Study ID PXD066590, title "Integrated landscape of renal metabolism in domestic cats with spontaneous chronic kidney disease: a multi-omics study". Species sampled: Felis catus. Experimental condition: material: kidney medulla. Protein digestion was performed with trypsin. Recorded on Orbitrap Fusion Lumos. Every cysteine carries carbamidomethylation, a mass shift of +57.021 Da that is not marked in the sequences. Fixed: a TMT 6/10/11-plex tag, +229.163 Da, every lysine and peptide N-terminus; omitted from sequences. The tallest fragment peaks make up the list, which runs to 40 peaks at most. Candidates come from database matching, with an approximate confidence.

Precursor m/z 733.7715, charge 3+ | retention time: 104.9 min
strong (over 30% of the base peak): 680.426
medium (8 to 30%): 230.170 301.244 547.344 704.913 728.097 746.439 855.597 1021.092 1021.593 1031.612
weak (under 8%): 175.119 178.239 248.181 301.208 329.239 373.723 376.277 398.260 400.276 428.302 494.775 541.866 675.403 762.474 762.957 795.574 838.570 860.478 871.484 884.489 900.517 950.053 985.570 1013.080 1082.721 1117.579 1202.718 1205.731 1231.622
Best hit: AVFQANQENLPILKR - 99%
Modified residues: only the fixed ones | Molecular formula: C94[13C]8H169N25[15N]2O26 | Theoretical neutral mass: 2198.2941 Da | Explained intensity: 37% | Protein: Sodium/potassium-transporting ATPase subunit alpha (ATP1A1, A0ABI8A2Q4) | Position in protein: 461-475 | Neutral mass: 2198.293 Da | Residues whose order the peaks leave open: Q7-E8, P11-K14
Annotation: 175.12 -> y1, 230.17 -> intact tag, 301.21 -> b1, 400.28 -> b2, 428.30 -> y5++, 541.87 -> y7++, 547.34 -> b3, 675.40 -> b4, 728.10 -> precursor-NH3+++, 746.44 -> b5, 762.96 -> y11++, 838.57 -> y5-NH3, 855.60 -> y5, 860.48 -> b6, 900.52 -> y13++, 950.05 -> y14++, 1082.72 -> y7, 1117.58 -> b8, 1231.62 -> b9